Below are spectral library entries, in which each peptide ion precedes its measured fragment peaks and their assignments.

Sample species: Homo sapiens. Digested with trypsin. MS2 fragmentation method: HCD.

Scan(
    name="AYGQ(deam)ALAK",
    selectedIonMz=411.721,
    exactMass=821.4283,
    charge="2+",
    peaks=[(60.045, 5), (70.066, 38), (72.081, 59), (74.061, 20), (84.045, 11), (84.081, 22, "immonium K-NH3"), (86.097, 55, "immonium L/I"), (88.040, 5), (101.071, 8), (102.055, 13), (104.053, 6), (110.071, 9), (115.087, 6), (120.081, 11), (127.086, 5), (129.102, 63, "y1-H2O"), (130.086, 13, "y1-NH3"), (131.080, 3), (133.043, 5), (136.076, 100, "immonium Y"), (145.097, 5), (147.113, 24, "y1"), (155.082, 4), (157.097, 14), (171.149, 2), (175.119, 11), (185.092, 6), (187.070, 4, "internal GQ(deam)"), (187.145, 8), (191.084, 6), (197.129, 14), (200.140, 5, "y2-H2O"), (201.123, 4, "y2-NH3"), (207.113, 83, "a2"), (215.139, 8), (218.150, 17, "y2"), (219.079, 6), (225.123, 5), (226.119, 5), (235.108, 9, "b2"), (246.126, 4), (254.149, 2), (258.108, 17, "internal GQ(deam)A"), (258.142, 3), (318.180, 2), (329.145, 5), (331.233, 7, "y3"), (368.202, 7), (371.191, 5, "internal GQ(deam)AL"), (379.204, 6), (384.270, 3), (402.272, 8, "y4"), (414.234, 2), (466.189, 6), (504.255, 7), (515.293, 6), (567.234, 8), (579.294, 4), (588.335, 44, "y6"), (603.321, 4), (638.346, 5), (666.301, 11), (684.344, 2), (751.392, 2, "y7")]
)
Match probability: 99%

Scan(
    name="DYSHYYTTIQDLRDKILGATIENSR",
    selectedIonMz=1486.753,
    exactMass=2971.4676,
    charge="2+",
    peaks=[(110.071, 47, "immonium H"), (120.081, 18), (158.092, 11, "y1-NH3"), (159.091, 24), (175.119, 60, "y1"), (187.107, 23), (215.102, 47), (233.164, 11), (247.144, 14), (261.159, 13), (262.150, 66, "y2"), (314.170, 73), (359.166, 13, "y3-NH3"), (376.193, 53, "y3"), (388.159, 15, "internal YSH"), (437.253, 11), (461.239, 39), (475.191, 25, "a4"), (475.255, 12), (485.177, 22, "b4-H2O"), (503.186, 49, "b4"), (505.253, 14), (574.324, 20), (618.325, 12, "y5"), (638.254, 29, "a5"), (666.250, 55, "b5"), (671.263, 13), (712.374, 16), (742.299, 15), (793.455, 32, "y14^2"), (829.310, 31, "b6"), (830.303, 13), (847.427, 24, "y8"), (930.359, 15, "b7"), (938.473, 12), (960.512, 21, "y9"), (995.479, 23), (996.516, 16), (1013.387, 12, "b8-H2O"), (1066.533, 14), (1073.601, 13, "y10"), (1126.478, 13, "b9-H2O"), (1153.562, 15), (1154.583, 20), (1201.689, 73, "y11"), (1272.544, 11, "b10"), (1316.714, 15, "y12"), (1387.578, 41, "b11"), (1420.721, 18, "y24-NH3^2"), (1425.675, 37), (1429.208, 52, "y24^2"), (1429.715, 100, "y24^2+i"), (1456.728, 21), (1464.727, 19), (1465.210, 26), (1470.216, 20), (1477.717, 30, "parent-H2O^2"), (1478.213, 86, "parent-NH3^2"), (1540.698, 33), (1568.881, 19, "y14-NH3"), (1585.901, 48, "y14"), (1656.776, 11, "b13"), (1771.787, 23, "b14"), (2228.116, 13)]
)
Match probability: 99%

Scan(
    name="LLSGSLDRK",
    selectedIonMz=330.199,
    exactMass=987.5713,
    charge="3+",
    peaks=[(110.072, 10), (117.066, 22, "internal SG-CO"), (129.102, 10, "y1-H2O"), (130.086, 3, "y1-NH3"), (133.086, 3), (145.061, 35, "internal SG"), (147.113, 6, "y1"), (147.982, 2), (152.111, 8, "y2^2"), (173.129, 29, "internal LS-CO"), (174.992, 8), (175.119, 9), (176.989, 7), (177.112, 2), (199.180, 88, "a2"), (201.123, 23, "internal LS"), (204.044, 10), (204.098, 3), (211.825, 4), (211.831, 41), (211.840, 3), (214.082, 7, "internal SGS-H2O"), (223.063, 6), (227.175, 14, "b2"), (232.093, 16, "internal SGS"), (240.134, 3), (240.154, 3), (244.075, 2), (256.059, 3), (257.247, 6), (266.166, 2, "y4^2"), (269.858, 11), (274.070, 3), (290.145, 6), (295.138, 3), (299.171, 6), (300.676, 7, "y5-H2O^2"), (303.213, 37, "y2"), (309.682, 19, "y5^2"), (313.185, 14), (316.149, 3, "internal SLD"), (338.192, 29, "y6^2"), (343.172, 2), (372.703, 15, "y7-H2O^2"), (381.708, 100, "y7^2"), (386.700, 7), (400.230, 2, "y3-H2O"), (403.230, 3), (418.240, 41, "y3"), (429.245, 3, "y8-H2O^2"), (438.250, 24, "y8^2"), (447.742, 2), (490.262, 7), (531.325, 38, "y4"), (547.284, 11), (600.345, 5, "y5-H2O"), (616.305, 5), (618.357, 50, "y5"), (634.315, 16), (657.367, 2, "y6-H2O"), (675.378, 64, "y6"), (744.398, 7, "y7-H2O"), (762.410, 65, "y7"), (772.396, 12)]
)
Match probability: 99%

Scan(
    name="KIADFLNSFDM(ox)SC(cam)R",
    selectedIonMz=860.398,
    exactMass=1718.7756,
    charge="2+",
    peaks=[(101.072, 7), (101.108, 7, "a1"), (102.056, 6), (110.072, 8), (120.081, 24, "immonium F"), (129.103, 100), (130.087, 13), (136.076, 10), (147.113, 27), (155.118, 6), (159.092, 8), (173.129, 6), (175.119, 21, "y1"), (185.165, 9), (187.144, 6), (197.165, 14), (199.181, 7), (201.123, 23), (215.140, 9), (227.176, 12), (229.119, 7), (242.187, 13, "b2"), (244.166, 8), (260.197, 22), (286.140, 8), (313.224, 6, "b3"), (334.141, 9, "internal ADF"), (375.225, 7), (428.251, 21, "b4"), (433.209, 7), (447.225, 7, "internal IADF"), (505.220, 11, "y4-CH4SO"), (547.326, 7), (569.217, 13, "y4"), (617.367, 7), (660.407, 6, "a6"), (688.401, 11, "b6"), (694.376, 7), (802.902, 10), (828.394, 48, "parent-CH4SO^2"), (831.315, 7, "y6"), (841.465, 21), (851.412, 7), (851.897, 9), (854.348, 10, "y7-CH4SO"), (885.466, 7), (886.470, 8), (918.345, 14, "y7"), (920.508, 21), (968.391, 17, "y8-CH4SO"), (1026.449, 16), (1032.385, 25, "y8"), (1081.473, 9, "y9-CH4SO"), (1127.504, 8), (1145.474, 14, "y9"), (1228.536, 11, "y10-CH4SO"), (1292.540, 15, "y10"), (1331.594, 7), (1343.571, 7, "y11-CH4SO"), (1407.571, 6, "y11"), (1414.607, 22, "y12-CH4SO"), (1460.632, 18), (1478.605, 21, "y12"), (1591.695, 7, "y13")]
)
Match probability: 99%